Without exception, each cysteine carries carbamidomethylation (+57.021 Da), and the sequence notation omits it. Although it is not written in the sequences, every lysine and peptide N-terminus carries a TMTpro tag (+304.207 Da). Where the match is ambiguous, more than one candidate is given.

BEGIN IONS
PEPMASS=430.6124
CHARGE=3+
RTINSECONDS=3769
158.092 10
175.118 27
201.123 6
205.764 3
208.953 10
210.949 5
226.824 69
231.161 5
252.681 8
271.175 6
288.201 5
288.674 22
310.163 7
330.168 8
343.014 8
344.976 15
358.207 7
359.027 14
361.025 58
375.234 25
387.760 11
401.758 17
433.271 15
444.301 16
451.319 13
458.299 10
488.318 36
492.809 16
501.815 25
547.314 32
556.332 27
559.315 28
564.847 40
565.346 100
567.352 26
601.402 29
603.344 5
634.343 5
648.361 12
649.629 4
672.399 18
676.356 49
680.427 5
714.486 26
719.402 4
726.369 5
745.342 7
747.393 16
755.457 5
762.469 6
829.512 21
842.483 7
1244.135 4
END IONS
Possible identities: {"RDILISLR": "50%", "RDIILSLR": "50%"}
These differ only by I and L, which have the same mass.
Fragment assignments under the best match:
158.092	y1-NH3
175.118	y1
231.161	b1 2+
271.175	y2-NH3
288.201	y2
288.674	b2 2+
358.207	y3-NH3
375.234	y3
401.758	b4 2+
458.299	b5 2+
488.318	y4
492.809	b6-H2O 2+
501.815	b6 2+
559.315	b2-NH3
601.402	y5
672.399	b3-NH3
714.486	y6
829.512	y7

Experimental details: Proteolysis was carried out with trypsin. The measurements were made on Orbitrap Fusion Lumos.